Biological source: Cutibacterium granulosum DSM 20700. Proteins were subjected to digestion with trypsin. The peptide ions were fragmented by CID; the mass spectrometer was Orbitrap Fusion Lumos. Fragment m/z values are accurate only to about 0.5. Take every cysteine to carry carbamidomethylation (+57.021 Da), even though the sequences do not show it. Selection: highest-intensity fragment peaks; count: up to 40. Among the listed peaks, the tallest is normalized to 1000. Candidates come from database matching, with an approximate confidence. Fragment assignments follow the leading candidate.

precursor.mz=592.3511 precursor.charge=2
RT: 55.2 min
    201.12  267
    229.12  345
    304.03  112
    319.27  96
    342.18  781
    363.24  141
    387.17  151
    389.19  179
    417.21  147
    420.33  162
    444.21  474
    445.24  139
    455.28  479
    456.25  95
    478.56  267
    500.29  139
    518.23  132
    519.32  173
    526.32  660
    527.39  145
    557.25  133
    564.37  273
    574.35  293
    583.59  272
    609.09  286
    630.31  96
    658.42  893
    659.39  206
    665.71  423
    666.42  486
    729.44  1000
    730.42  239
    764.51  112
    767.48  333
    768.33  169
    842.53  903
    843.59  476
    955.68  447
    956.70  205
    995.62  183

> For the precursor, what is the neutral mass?
The calculation (m/z − 1.00728) × 2 returns 1182.688 Da.

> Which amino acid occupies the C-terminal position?
Lysine, written K.

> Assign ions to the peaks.
m/z 363.24: y3 +SEK
m/z 658.42: y6 +PVV
m/z 729.44: y7 +A
m/z 842.53: y8 +L
m/z 955.68: y9 +I
m/z 478.56: y9++
m/z 229.12: b2 +DI
m/z 342.18: b3 +I
m/z 455.28: b4 +L
m/z 526.32: b5 +A
m/z 444.21: y4-H2O
m/z 201.12: a2
m/z 583.59: prec-H2O++
m/z 456.25: b4 M+1
m/z 527.39: b5 M+1
m/z 659.39: y6 M+1
m/z 730.42: y7 M+1
m/z 843.59: y8 M+1
m/z 956.70: y9 M+1

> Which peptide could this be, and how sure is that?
{"DIILAPVVSEK": "99%"}